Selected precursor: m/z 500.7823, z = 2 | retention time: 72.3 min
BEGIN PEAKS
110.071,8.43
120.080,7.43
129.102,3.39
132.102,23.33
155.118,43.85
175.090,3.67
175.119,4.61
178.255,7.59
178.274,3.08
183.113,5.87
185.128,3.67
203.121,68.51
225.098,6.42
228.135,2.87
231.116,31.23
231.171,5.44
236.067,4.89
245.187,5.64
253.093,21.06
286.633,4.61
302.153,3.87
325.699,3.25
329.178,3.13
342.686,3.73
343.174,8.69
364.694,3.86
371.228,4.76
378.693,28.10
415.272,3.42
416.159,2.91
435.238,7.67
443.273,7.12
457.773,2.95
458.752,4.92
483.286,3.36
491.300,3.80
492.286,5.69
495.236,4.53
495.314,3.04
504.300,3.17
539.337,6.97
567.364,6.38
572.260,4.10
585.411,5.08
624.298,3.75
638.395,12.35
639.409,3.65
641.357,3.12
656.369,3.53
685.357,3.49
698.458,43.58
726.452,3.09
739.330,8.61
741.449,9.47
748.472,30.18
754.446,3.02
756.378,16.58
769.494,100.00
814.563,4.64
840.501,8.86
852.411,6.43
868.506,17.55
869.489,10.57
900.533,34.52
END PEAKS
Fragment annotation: y1+ 132.102; y2+ 245.187; y5+ 585.411; y6+ 748.472; y7++ 443.273; b2+ 253.093; b3+ 416.159; b4+ 572.260; b4++ 286.633; b5++ 343.174; b6+ 756.378; b6++ 378.693; b7++ 435.238; y7-NH3+ 868.506; a2+ 225.098; immonium H 110.071
Best hit: DHYRIALL
Confidence in the match: 0.99
Could also be: none in contention
Mass error: -0.1 ppm
Bonds covered: 7 of 7
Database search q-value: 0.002
Protein's organism: Homo sapiens
Precursor neutral mass: 999.550 Da

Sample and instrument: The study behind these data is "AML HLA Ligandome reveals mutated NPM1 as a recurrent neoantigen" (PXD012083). Derived from Homo sapiens. Experimental condition: clinical group: acute myeloid leukemia; extract: HLA-bound peptides (immunoprecipitation). The peptides were analyzed without enzymatic digestion. Fragmentation = HCD.